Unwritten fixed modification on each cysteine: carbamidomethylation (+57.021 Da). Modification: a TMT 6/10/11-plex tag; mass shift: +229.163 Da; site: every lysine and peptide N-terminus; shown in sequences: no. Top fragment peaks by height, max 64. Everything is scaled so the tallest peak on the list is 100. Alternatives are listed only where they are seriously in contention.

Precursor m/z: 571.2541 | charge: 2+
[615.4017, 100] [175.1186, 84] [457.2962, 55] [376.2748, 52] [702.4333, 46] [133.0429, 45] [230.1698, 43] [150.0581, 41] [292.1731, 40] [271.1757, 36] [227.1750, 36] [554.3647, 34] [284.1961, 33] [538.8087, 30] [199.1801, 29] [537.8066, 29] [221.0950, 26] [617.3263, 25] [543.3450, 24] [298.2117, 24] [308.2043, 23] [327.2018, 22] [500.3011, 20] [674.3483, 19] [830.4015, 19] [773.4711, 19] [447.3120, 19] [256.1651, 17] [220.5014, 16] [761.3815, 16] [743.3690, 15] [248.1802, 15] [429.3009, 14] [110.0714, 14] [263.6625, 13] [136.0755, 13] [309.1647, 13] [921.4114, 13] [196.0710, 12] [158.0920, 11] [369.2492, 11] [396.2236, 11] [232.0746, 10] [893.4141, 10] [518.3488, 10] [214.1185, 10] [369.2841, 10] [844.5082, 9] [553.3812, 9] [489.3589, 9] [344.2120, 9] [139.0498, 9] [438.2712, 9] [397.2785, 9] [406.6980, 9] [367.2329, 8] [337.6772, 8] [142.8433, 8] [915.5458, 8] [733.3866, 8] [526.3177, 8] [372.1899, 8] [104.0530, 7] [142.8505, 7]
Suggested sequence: AGVCGSCAM
Reliability: 99%
Formula: C41[13C]4H77N12[15N]O15S3; Monoisotopic mass: 1140.4929 Da; Precursor error: +0.7 ppm; Bonds covered: 6 of 8; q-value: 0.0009; Protein's organism: Oceanidesulfovibrio marinus; Cleavage: one end was not made by the enzyme; Residues the ladder does not order: A1-V3
Peak identities: 104.0530 -> Imm-M | 133.0429 -> Imm-C(cam) | 150.0581 -> y1 | 221.0950 -> y2 | 230.1698 -> whole tag | 429.3009 -> a3 | 457.2962 -> b3 | 617.3263 -> b4 | 674.3483 -> b5 | 733.3866 -> a6 | 743.3690 -> b6-H2O | 761.3815 -> b6 | 893.4141 -> a7 | 921.4114 -> b7

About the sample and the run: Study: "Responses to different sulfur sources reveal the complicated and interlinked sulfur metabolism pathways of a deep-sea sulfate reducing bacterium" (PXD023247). The sample was obtained from Oceanidesulfovibrio marinus. Sample details: run type: fraction series; strain: CS1; material: cells. Proteins were subjected to digestion with trypsin. MS/MS on Q Exactive Plus, fragmentation by HCD.